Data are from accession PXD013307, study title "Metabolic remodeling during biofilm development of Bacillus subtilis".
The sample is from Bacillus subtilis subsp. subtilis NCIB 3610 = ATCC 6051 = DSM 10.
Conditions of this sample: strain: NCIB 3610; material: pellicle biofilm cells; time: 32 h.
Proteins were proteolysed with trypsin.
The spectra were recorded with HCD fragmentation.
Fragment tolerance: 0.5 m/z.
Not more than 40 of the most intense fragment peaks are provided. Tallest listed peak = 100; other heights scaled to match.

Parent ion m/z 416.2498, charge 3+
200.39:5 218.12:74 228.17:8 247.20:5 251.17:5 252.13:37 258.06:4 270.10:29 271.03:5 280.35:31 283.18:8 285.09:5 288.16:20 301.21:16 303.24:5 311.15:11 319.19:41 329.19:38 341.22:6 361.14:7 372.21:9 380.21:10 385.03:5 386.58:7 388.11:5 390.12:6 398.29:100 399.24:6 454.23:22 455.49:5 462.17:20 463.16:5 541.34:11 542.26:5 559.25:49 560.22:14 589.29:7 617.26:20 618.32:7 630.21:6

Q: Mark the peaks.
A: 361.14: y2 +WR, 462.17: y3 +T, 559.25: y4 +P, 280.35: y4^2, 630.21: y5 +A, 228.17: b2 +KV, 341.22: b3 +I, 454.23: b4 +L, 617.26: b5 +Y, 463.16: y3 isotope, 560.22: y4 isotope, 618.32: b5 isotope

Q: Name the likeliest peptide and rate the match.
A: KVILYAPTWR (very strong)

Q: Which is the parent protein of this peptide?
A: Teichoic acid poly(glycerol phosphate) polymerase (tagF, P13485), residues 567 to 576.